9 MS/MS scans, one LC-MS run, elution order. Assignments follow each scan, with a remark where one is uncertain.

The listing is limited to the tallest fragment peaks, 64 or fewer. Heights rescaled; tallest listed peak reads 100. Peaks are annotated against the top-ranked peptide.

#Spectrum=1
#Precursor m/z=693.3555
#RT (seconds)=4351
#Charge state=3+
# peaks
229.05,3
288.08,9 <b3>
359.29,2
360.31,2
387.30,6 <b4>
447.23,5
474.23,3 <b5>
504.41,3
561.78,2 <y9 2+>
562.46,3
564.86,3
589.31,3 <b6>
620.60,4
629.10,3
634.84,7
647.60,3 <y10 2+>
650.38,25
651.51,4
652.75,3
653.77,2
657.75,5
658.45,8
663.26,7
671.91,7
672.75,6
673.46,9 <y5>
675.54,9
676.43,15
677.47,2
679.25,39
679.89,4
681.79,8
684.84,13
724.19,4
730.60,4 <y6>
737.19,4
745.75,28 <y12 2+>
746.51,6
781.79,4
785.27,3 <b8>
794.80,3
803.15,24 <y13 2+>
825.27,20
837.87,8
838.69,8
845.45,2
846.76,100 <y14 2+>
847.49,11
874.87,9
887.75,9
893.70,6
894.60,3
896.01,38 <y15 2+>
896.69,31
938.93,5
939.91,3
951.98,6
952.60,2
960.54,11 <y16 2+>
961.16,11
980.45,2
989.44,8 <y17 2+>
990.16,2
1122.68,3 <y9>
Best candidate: TGEVSDPVK(carb)TQYGYHIIK
Assignment confidence: 0.90
PTMs: carbamylation on K9
Backbone bonds with an ion: 10 of 17
Species: Bacillus subtilis
Observed mass: 2077.045 Da

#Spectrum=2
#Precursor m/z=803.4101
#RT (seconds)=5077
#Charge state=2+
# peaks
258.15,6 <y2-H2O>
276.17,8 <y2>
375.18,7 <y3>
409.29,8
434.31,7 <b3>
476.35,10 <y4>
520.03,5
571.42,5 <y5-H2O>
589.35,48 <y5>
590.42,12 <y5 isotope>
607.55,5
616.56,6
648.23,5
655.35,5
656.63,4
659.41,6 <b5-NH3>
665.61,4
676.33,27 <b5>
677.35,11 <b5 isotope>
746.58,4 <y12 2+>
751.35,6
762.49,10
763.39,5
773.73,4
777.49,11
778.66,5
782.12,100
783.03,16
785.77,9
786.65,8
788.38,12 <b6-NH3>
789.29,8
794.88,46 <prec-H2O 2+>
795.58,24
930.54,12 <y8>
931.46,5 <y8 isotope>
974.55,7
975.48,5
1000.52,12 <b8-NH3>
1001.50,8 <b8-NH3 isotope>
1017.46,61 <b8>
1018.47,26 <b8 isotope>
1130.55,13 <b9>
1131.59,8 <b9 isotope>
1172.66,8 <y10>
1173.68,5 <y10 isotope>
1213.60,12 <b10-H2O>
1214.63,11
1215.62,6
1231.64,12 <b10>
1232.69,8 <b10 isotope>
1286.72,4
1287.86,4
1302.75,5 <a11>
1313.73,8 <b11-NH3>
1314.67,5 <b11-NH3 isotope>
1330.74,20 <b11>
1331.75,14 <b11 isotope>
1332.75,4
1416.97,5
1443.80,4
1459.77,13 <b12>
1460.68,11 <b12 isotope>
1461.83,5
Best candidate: (carb)-AYRLEEPDLTVEK
Assignment confidence: 0.85
PTMs: carbamylation on the N-terminus
Backbone bonds with an ion: 8 of 12
Species: Bacillus subtilis
Observed mass: 1604.806 Da

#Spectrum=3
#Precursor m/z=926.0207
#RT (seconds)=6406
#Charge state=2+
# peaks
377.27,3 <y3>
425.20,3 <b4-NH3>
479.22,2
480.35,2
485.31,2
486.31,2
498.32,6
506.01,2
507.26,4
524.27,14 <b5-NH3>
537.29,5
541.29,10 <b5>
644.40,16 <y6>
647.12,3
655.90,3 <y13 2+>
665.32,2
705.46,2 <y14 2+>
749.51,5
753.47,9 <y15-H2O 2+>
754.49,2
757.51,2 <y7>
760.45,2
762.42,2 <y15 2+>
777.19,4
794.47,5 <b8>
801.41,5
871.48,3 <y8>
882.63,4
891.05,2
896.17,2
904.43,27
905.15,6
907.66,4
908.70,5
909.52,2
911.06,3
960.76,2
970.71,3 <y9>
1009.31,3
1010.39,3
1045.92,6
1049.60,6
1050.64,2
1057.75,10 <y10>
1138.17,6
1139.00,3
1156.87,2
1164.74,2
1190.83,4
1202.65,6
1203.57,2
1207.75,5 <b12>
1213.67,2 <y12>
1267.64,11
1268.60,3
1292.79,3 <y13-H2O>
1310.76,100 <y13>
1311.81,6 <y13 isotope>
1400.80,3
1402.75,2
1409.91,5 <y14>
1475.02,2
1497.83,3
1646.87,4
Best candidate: (carb)-KGVNVPGVSVNLPGITEK
Assignment confidence: 0.55
Competing matches: K(carb)GVNVPGVSVNLPGITEK [0.30]
Same sequence; the site is what is uncertain.
Species: Bacillus subtilis
Observed mass: 1850.027 Da

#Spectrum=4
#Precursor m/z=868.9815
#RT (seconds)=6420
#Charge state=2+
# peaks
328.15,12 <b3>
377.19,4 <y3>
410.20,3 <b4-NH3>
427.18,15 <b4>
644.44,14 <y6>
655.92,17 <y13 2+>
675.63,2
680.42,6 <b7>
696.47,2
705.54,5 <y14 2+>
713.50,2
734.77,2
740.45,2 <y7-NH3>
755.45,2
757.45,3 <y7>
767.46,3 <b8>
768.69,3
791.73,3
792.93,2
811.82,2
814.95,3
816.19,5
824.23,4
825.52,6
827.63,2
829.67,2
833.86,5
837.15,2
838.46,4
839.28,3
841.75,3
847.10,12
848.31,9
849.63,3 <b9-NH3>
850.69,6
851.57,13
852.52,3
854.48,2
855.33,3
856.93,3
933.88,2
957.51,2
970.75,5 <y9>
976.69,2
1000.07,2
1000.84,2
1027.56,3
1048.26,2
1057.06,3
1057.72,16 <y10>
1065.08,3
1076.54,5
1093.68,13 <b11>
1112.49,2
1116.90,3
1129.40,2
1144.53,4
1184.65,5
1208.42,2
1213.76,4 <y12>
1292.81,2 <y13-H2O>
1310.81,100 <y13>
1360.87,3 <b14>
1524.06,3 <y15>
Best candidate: (cam)-GVNVPGVSVNLPGITEK
Assignment confidence: 0.85
PTMs: carbamidomethylation on the N-terminus
Backbone bonds with an ion: 9 of 16
Species: Bacillus subtilis
Observed mass: 1735.948 Da

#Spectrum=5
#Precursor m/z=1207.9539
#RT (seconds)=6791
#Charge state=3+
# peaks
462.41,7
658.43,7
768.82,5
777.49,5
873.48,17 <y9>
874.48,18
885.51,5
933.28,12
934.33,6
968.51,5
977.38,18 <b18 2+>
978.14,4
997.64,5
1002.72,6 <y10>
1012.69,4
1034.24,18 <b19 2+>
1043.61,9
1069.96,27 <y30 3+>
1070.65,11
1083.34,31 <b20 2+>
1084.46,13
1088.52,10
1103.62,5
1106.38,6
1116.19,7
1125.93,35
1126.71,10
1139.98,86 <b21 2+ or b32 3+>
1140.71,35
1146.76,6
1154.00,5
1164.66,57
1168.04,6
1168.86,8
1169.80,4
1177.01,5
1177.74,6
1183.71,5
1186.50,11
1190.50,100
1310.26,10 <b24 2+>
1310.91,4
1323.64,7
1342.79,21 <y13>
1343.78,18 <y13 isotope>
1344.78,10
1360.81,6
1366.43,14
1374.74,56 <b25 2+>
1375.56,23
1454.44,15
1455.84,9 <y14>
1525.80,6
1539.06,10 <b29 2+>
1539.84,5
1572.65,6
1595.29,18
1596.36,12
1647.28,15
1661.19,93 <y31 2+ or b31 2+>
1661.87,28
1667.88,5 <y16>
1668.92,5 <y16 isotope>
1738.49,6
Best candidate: IAN(deam)DVRWLASGPRC(cam)GIGEIVIPENEPGSSIMPGK via the M+1 peak
Assignment confidence: 0.60
Competing matches: IANDVRWLASGPRC(cam)GIGEIVIPEN(deam)EPGSSIMPGK via the M+1 peak [0.15]; IANDVRWLASGPRC(cam)GIGEIVIPENEPGSSIMPGK via the M+2 peak [0.10]
The 1 Da shift has two readings: isotope or deamidation.
Species: Bacillus subtilis
Observed mass: 3620.840 Da (M+1 peak)

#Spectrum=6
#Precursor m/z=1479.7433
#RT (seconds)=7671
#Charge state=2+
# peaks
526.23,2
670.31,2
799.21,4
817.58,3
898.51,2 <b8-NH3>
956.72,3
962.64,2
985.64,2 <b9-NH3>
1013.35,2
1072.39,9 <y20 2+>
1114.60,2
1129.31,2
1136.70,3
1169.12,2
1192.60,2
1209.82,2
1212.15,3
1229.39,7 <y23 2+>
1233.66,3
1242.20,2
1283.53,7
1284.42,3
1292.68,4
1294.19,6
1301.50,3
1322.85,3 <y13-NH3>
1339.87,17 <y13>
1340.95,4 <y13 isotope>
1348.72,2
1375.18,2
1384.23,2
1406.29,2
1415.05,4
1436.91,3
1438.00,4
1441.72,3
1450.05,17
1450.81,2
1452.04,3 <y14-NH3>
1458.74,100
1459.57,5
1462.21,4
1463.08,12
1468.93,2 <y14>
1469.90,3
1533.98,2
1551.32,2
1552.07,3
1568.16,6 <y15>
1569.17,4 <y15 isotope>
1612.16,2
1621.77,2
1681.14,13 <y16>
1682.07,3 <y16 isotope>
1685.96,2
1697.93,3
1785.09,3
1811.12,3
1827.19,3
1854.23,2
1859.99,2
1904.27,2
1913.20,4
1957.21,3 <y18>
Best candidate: (carb)-SLEEGQEVSFEIVEGNRGPQASNVVKL
Assignment confidence: 0.30
Observed mass: 2957.472 Da

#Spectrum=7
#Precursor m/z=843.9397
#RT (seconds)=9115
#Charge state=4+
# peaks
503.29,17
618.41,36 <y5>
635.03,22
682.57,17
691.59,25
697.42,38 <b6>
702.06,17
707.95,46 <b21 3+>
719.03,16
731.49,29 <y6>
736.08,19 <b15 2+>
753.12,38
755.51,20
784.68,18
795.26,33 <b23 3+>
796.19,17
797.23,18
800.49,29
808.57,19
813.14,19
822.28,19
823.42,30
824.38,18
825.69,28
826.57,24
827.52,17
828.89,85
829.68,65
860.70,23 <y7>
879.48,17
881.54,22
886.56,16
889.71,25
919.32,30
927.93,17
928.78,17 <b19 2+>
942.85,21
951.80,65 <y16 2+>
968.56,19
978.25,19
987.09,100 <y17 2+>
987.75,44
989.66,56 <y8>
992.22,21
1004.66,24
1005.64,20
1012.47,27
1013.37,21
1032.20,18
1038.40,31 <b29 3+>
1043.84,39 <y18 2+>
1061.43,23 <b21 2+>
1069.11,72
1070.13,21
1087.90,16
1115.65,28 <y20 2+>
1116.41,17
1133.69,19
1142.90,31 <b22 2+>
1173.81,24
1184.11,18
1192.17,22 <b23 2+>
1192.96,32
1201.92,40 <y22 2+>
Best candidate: SLRQIVTATGDGSIAAQSVQHYVEELQETLK via the M+1 peak
Assignment confidence: 0.45
Competing matches: SLRQIVTATGDGSIAAQ(deam)SVQHYVEELQETLK [0.25]; SLRQIVTATGDGSIAAQSVQ(deam)HYVEELQETLK [0.05]; SLRQ(deam)IVTATGDGSIAAQSVQHYVEELQETLK [0.05]
Species: Bacillus subtilis
Observed mass: 3371.730 Da (M+1 peak)

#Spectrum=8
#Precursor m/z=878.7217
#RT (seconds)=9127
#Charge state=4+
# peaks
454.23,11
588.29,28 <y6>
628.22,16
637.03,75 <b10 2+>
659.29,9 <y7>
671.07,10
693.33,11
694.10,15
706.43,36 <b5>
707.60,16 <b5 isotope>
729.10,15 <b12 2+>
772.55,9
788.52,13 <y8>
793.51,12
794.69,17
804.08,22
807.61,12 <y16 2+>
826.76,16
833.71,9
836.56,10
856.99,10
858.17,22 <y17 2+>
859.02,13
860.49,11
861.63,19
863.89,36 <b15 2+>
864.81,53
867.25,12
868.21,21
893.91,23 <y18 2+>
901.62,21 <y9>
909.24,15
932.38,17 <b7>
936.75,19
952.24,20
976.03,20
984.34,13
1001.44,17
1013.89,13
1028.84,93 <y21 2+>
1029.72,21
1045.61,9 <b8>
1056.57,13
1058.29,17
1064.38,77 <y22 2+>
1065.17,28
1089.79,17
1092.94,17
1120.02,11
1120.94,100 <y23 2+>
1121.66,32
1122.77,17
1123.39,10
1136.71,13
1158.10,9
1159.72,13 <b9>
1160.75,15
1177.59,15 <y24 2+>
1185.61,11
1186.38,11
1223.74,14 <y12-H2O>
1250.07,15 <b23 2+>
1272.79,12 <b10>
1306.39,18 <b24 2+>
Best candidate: (carb)-IRETYPELNIIAGNVATAEATRALIEAGADVVK
Assignment confidence: 0.70
Observed mass: 3510.858 Da

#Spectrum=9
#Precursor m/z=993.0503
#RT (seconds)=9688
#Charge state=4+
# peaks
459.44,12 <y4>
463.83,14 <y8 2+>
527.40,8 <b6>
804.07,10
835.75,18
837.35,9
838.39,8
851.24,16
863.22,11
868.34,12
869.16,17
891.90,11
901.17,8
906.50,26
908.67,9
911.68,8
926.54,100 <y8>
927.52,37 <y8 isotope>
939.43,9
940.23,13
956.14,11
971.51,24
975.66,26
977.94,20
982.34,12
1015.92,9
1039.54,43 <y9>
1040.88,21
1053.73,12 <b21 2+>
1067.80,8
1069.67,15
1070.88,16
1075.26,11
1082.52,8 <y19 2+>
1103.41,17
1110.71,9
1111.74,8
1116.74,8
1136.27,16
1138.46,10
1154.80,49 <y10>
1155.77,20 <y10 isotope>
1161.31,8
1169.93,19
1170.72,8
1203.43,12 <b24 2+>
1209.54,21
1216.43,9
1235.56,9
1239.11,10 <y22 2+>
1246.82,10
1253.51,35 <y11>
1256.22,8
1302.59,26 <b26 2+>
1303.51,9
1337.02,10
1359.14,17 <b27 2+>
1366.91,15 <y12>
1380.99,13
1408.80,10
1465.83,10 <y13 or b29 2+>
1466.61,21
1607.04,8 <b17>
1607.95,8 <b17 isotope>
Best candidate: VSVIGAGFTGATTAFLIAQK(carb)ELADVVLVDIPQLENPTK
Assignment confidence: 0.30
Observed mass: 3968.172 Da

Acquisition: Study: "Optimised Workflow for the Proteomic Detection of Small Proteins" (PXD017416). The biological source of the sample is Bacillus subtilis subsp. subtilis str. 168. Recorded for this sample: strain: 168 trp+; material: cells; extract: Lys-C digest; method: LTQ Orbitrap Elite, CID. Fragment ions were generated by CID. Fragment tolerance: 0.5 m/z.